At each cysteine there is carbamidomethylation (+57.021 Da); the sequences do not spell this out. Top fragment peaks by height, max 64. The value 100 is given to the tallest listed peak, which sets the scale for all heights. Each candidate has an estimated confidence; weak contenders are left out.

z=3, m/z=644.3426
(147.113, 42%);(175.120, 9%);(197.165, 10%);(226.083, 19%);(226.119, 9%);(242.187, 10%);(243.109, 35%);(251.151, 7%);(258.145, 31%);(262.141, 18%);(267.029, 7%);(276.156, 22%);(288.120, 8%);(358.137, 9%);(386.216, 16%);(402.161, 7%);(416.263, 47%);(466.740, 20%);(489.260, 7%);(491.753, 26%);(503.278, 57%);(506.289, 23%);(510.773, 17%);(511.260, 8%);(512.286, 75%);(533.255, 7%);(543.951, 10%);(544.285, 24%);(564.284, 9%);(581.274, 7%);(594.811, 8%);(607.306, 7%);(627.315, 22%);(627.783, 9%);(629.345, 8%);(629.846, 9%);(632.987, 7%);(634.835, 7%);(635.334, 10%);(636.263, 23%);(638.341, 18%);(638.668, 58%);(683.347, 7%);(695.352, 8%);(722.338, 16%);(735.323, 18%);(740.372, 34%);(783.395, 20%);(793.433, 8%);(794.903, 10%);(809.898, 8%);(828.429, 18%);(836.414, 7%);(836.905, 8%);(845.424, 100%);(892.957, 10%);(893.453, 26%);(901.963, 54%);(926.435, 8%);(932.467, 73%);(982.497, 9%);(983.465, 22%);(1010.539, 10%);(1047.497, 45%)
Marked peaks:
- y1, 147.113
- b2, 242.187
- y2-H2O, 258.145
- y2, 276.156
- y4, 533.255
- b11-NH3 2+, 634.835
- b11-NH3 2+ iso1, 635.334
- precursor-H2O 3+, 638.341
- precursor-NH3 3+, 638.668
- y11 2+, 695.352
- y6, 783.395
- b7, 793.433
- y13 2+, 794.903
- b14 2+, 828.429
- y14-H2O 2+, 836.414
- y14-NH3 2+, 836.905
- y14 2+, 845.424
- b15 2+, 892.957
- y15-NH3 2+, 893.453
- y15 2+, 901.963
- y8, 1010.539
ID: KLTAQNHQNLHIQEEK (99%)
Calculated monoisotopic mass: 1930.0021 Da; Error: +2.0 ppm; Share of listed intensity explained: 37%; Organism: Mus musculus; Residues whose order the peaks leave open: A4-Q5, N6-H7, N9-L10, H11-I12, Q13-E14

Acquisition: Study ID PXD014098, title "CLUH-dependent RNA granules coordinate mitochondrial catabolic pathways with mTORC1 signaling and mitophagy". Origin (species): Mus musculus. Sample conditions: material: primary hepatocytes; genotype: liver-specific Cluh knockout. Digestion enzyme: trypsin. Spectra were acquired by HCD fragmentation; the instrument was Q Exactive.